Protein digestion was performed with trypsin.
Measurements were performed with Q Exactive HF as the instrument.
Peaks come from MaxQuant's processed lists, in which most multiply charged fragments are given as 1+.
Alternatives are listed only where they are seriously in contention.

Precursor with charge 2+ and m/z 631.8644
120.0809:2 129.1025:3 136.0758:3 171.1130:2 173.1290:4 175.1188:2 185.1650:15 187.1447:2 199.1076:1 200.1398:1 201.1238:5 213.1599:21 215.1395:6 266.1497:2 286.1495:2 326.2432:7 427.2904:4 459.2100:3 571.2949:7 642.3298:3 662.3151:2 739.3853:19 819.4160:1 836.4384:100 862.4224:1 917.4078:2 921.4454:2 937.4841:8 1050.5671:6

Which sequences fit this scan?
VILTPPAPGNQR
Assignment confidence: 99%

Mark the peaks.
- 175.1188: y1+
- 571.2949: y5+
- 642.3298: y6+
- 739.3853: y7+
- 836.4384: y8+
- 937.4841: y9+
- 1050.5671: y10+
- 213.1599: b2+
- 326.2432: b3+
- 427.2904: b4+
- 286.1495: y2-NH3+
- 819.4160: y8-NH3+
- 185.1650: a2+
- 171.1130: int. TP-CO
- 187.1447: int. LT-CO
- 199.1076: int. TP
- 215.1395: int. LT
- 266.1497: int. PPA